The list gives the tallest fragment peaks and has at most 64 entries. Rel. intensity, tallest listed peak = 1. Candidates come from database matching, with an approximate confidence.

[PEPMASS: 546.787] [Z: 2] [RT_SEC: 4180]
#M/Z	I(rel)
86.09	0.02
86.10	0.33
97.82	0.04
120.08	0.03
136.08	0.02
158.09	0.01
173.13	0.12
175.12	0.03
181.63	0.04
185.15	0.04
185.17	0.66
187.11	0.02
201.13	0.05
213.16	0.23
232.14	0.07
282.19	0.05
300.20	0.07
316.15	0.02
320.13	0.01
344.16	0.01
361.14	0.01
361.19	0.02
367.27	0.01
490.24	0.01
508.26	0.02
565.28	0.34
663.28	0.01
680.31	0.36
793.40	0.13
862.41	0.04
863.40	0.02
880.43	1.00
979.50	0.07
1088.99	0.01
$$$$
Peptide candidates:
- LVSLDGFEGR, high
Modified residues: none | Chemical formula: C48H77N13O16 | Calculated monoisotopic mass: 1091.5611 Da | Bond coverage: 9 of 9 | Termini: one end was not made by the enzyme
Peak assignments:
86.10 L/I immonium
120.08 F immonium
158.09 y_1-NH3+
173.13 internal-SL-CO
175.12 y_1+
185.17 a_2+
187.11 internal-VS
201.13 internal-SL
213.16 b_2+
232.14 y_2+
282.19 b_3-H2O+
300.20 b_3+
316.15 internal-SLD
320.13 internal-DGF
344.16 y_3-NH3+
361.19 y_3+
490.24 y_4-H2O+
508.26 y_4+
565.28 y_5+
663.28 y_6-NH3+
680.31 y_6+
793.40 y_7+
862.41 y_8-H2O+
863.40 y_8-NH3+
880.43 y_8+
979.50 y_9+

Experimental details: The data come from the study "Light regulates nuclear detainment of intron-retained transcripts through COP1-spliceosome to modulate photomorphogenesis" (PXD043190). Sample species: Arabidopsis thaliana. The sample: genotype: DCS2 overexpression (YFP tag); treatment: immunoprecipitation bait DCS2 (YFP tag). enzyme=trypsin. Instrument used: Orbitrap Fusion. Fragmentation used: HCD.